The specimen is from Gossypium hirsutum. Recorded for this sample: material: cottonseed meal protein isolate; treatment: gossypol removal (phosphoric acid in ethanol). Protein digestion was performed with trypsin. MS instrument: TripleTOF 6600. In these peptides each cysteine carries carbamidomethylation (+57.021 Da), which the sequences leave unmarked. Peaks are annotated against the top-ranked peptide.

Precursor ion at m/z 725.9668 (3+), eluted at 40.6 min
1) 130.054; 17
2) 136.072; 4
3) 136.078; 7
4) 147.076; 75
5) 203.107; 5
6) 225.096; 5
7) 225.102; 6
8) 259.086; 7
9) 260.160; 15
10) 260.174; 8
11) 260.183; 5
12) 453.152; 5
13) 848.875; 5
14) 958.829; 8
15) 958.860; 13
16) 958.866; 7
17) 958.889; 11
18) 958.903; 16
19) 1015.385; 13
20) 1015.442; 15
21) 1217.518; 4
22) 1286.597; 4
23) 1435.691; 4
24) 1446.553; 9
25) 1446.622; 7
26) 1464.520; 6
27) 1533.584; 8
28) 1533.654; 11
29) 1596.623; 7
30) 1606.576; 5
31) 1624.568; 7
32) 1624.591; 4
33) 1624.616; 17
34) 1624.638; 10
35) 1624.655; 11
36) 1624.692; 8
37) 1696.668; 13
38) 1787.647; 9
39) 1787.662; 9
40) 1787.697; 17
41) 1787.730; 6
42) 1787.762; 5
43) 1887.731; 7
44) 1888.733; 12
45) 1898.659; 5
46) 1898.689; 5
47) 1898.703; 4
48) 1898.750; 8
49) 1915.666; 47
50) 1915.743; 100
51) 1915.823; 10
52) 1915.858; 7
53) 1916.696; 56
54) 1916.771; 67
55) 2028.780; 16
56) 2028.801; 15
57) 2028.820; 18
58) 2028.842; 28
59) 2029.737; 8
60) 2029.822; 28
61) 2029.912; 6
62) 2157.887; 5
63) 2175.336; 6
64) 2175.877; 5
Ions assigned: 147.076: y1 | 260.160: y2 | 225.096: b2 | 1217.518: b11 | 1624.616: b14 | 1787.697: b15 | 1916.696: b16 | 958.866: b16++ | 2029.822: b17 | 1898.703: b16-H2O | 1596.623: a14 | 1888.733: a16 | 2175.877: p | 136.078: imm Y
What it could be:
1. SHSGYGTHYLNSCCYELQ, probability 0.45
Precursor neutral mass: 2174.879 Da